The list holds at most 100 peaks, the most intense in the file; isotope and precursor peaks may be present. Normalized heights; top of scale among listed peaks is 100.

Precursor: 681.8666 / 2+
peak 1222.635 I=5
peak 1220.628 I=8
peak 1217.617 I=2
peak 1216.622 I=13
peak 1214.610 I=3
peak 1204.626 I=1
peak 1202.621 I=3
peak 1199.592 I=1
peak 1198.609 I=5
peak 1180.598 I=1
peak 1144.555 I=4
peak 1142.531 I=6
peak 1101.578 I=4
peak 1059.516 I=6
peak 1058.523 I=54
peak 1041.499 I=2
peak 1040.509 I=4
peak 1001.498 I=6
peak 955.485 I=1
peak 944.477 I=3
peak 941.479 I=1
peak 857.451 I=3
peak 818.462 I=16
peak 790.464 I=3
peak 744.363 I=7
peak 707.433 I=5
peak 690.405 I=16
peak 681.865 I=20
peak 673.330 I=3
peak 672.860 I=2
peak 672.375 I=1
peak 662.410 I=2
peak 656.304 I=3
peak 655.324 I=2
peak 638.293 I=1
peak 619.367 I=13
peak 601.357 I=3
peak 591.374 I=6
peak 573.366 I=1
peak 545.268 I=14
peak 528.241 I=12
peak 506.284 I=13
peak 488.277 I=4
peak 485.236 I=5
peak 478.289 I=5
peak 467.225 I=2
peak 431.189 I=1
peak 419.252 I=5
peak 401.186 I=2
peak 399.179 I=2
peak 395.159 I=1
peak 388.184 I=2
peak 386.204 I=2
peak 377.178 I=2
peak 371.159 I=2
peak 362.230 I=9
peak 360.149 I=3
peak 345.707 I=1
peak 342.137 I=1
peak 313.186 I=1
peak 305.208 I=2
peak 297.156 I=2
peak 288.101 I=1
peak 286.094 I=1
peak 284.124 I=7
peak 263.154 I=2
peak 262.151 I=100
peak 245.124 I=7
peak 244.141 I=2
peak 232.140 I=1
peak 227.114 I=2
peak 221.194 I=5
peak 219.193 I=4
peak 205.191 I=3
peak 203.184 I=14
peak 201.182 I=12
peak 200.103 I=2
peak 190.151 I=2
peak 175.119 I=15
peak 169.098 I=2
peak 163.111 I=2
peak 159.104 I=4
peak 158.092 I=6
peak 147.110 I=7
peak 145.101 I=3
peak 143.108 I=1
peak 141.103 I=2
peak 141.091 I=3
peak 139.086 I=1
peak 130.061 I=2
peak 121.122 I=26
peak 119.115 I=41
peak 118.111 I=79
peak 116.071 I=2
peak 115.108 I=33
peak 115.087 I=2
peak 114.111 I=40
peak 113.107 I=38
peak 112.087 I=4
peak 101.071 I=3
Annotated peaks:
| m/z | ion |
|---|---|
| 175.119 | y1 |
| 262.151 | y2 |
| 377.178 | y3 |
| 545.268 | y5 |
| 673.330 | y6 |
| 744.363 | y7 |
| 857.451 | y8 |
| 944.477 | y9 |
| 1001.498 | y10 |
| 362.230 | b1 |
| 419.252 | b2 |
| 506.284 | b3 |
| 619.367 | b4 |
| 690.405 | b5 |
| 818.462 | b6 |
| 1101.578 | b9 |
| 158.092 | y1-NH3 |
| 244.141 | y2-H2O |
| 245.124 | y2-NH3 |
| 360.149 | y3-NH3 |
| 431.189 | y4-NH3 |
| 528.241 | y5-NH3 |
| 655.324 | y6-H2O |
| 656.304 | y6-NH3 |
| 488.277 | b3-H2O |
| 601.357 | b4-H2O |
| 478.289 | a3 |
| 591.374 | a4 |
| 662.410 | a5 |
| 672.860 | precursor-H2O²⁺ |
| 681.865 | precursor²⁺ |
| 141.103 | int. PA-CO |
| 169.098 | int. PA |
| 200.103 | int. AQ |
| 284.124 | int. PAD |
| 297.156 | int. AQP |
| 313.186 | int. LAQ |
| 101.071 | Q immonium |
| 112.087 | R-NH3 immonium |
| 113.107 | reporter |
| 114.111 | reporter |
| 115.108 | reporter |
| 118.111 | reporter |
| 119.115 | reporter |
| 121.122 | reporter |
| 263.154 | y2 isotope |
ID: [iTRAQ8plex]-GGSLAQPADSR (high)
Intensity explained: 72%
Bond coverage: 9 of 10
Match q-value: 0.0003
Order not shown by the fragments: P7-A8

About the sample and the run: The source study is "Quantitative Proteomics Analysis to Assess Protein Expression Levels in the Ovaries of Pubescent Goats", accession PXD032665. The sample analysed here came from Capra hircus. Proteins were subjected to digestion with trypsin. Instrument of acquisition: Q Exactive HF.